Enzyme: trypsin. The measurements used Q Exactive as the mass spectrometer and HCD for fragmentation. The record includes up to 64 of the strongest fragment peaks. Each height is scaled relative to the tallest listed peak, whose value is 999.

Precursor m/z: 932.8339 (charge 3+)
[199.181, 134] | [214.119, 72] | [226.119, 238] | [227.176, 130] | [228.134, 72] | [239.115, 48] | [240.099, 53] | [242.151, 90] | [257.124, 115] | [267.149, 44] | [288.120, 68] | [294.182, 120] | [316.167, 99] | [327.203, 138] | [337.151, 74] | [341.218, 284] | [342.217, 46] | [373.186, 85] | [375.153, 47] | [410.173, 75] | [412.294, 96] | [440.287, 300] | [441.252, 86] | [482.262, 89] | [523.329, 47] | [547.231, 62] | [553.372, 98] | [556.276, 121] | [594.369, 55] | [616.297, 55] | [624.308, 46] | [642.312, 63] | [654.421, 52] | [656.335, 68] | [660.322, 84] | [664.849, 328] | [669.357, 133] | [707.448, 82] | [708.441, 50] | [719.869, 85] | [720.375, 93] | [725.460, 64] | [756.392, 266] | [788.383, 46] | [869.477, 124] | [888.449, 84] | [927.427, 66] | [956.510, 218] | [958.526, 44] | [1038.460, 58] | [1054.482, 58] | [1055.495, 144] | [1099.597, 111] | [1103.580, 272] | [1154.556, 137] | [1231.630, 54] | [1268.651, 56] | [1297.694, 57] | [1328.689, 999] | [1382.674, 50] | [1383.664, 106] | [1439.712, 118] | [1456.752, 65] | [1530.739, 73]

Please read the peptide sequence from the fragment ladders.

The precursor at m/z 932.8339, charge 3+, has a neutral mass of 2795.480 Da.

y ions: C-terminus first, starting mass water plus a proton (19.018):
y2 294.182: +275.164 = a gap consistent with F + K
y3 441.252: +147.070 = F
y4 556.276: +115.024 = D
y5 669.357: +113.081 = L/I
y6 756.392: +87.035 = S
y7 869.477: +113.085 = L/I
y8 956.510: +87.033 = S
y9 1103.580: +147.070 = F
y10 1231.630: +128.050 = Q
y11 1328.689: +97.059 = P
y12 1456.752: +128.063 = Q
The whole peptide (MH+) lies 1339.74 above the last y ion, matching a gap (residues unknown)

Starting from a proton (1.007), the b series reads from the N-terminus:
b2 227.176: +226.169 = tentatively L/I + L/I
b3 341.218: +114.042 = N
b4 440.287: +99.069 = V
b5 553.372: +113.085 = L/I
b6 654.421: +101.049 = T
b7 725.460: +71.039 = A
b(n) 1099.597: +374.137 = a gap (residues unknown)

Across the two ladders, b 1099.597 to the complement of y 1456.752: 241.15 = a gap consistent with L/I + Q

From these steps alone: <226.169>NVLTA<374.137><241.15>QPQFSLSLDF<275.164>. Leu and Ile weigh the same, so both are written L.

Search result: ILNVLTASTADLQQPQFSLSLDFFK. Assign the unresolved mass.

226.169: IL, 226.168 by calculation
374.137: STAD, 374.144 by calculation
241.15: LQ, 241.143 by calculation
275.164: FK, 275.163 by calculation
Total: 2795.475 Da calculated, 2795.480 Da from the precursor.

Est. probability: 99%
Matched peaks: a2 (199.181); internal NV (214.119); internal QP (226.119); b2 (227.176); internal LN (228.134); internal LQ (242.151); internal QQ (257.124); internal TAD (288.120); y2 (294.182); internal LNV (327.203); b3 (341.218); internal PQF (373.186); internal STAD (375.153); internal DFF (410.173); a4 (412.294); b4 (440.287); y3 (441.252); b5 (553.372); y4 (556.276); b6 (654.421); y11-NH3++ (656.335); y11++ (664.849); y5 (669.357); b7-H2O (707.448); y12-H2O++ (719.869); y12-H2O++ isotope (720.375); b7 (725.460); y6 (756.392); y7 (869.477); y8 (956.510); b11 (1099.597); y9 (1103.580); y10 (1231.630); y11 (1328.689); y12-NH3 (1439.712); y12 (1456.752)